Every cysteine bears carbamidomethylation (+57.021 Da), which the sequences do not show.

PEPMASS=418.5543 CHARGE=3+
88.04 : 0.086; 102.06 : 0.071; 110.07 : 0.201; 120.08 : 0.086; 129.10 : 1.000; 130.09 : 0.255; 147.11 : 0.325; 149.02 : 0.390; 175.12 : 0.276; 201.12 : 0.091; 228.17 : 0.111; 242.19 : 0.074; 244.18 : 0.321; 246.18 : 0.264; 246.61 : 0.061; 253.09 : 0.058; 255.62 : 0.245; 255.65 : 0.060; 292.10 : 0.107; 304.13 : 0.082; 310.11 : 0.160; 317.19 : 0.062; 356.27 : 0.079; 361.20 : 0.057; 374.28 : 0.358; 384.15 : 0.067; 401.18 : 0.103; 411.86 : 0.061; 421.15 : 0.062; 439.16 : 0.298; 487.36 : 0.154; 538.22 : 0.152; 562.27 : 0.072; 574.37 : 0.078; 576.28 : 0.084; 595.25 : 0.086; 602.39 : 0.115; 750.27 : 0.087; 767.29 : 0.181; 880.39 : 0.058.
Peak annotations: 147.11: y1 +K | 246.18: y2 +V | 374.28: y3 +K | 487.36: y4 +I | 244.18: y4 2+ | 602.39: y5 +D | 361.20: y9 3+ | 310.11: b3 +GDH | 439.16: b4 +E | 538.22: b5 +V | 767.29: b7 +ND | 384.15: b7 2+ | 129.10: y1-H2O | 130.09: y1-NH3 | 228.17: y2-H2O | 356.27: y3-H2O | 292.10: b3-H2O | 421.15: b4-H2O | 750.27: b7-NH3 | 242.19: internal-IK | 253.09: internal-DH | 88.04: D immonium | 102.06: E immonium | 110.07: H immonium
ID: GDHEVNDIKVK
Conf.: 99%
Elemental formula: C53H88N16O19; Calculated mass: 1252.6412 Da; Precursor error: -0.1 ppm; Matched intensity: 71%; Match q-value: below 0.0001

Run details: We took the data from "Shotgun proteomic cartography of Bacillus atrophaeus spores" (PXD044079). Sample organism: Bacillus atrophaeus ATCC 9372. Experimental condition: strain: ATCC 9372; material: spores; extract: SDS-PAGE single band, trypsin digest. Proteins were cut into peptides with trypsin. For these measurements the instrument was Q Exactive HF.